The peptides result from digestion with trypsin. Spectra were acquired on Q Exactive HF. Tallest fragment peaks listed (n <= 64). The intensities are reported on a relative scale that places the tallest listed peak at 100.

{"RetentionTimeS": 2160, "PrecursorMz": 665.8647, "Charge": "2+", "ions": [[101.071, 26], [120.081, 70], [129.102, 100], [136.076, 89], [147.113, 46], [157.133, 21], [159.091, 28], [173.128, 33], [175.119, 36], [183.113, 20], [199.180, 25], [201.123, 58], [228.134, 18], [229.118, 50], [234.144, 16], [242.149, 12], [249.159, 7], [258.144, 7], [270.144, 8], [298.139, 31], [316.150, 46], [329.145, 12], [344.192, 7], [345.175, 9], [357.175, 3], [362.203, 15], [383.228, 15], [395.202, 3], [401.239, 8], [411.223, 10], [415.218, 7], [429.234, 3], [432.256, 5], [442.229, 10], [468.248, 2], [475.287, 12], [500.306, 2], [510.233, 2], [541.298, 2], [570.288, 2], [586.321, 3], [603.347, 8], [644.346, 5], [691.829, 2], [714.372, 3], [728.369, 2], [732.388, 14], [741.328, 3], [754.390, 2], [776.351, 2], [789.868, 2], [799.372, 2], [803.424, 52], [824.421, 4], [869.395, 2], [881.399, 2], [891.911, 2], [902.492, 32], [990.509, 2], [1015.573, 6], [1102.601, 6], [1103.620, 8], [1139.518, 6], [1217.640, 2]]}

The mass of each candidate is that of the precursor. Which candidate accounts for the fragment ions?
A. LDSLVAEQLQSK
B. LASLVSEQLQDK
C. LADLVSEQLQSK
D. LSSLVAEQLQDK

Selected: A, LDSLVAEQLQSK.

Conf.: 0.99
Assigned peaks: 101.071 immonium Q, 129.102 y1-H2O, 147.113 y1, 201.123 a2, 229.118 b2, 234.144 y2, 242.149 int QL, 298.139 b3-H2O, 316.150 b3, 329.145 int AEQ, 344.192 y3-H2O, 345.175 y3-NH3, 362.203 y3, 401.239 a4, 411.223 b4-H2O, 415.218 int DSLV, 429.234 b4, 442.229 int AEQL, 475.287 y4, 586.321 y5-NH3, 603.347 y5, 714.372 y6-H2O, 732.388 y6, 803.424 y7, 902.492 y8, 1015.573 y9, 1102.601 y10, 1217.640 y11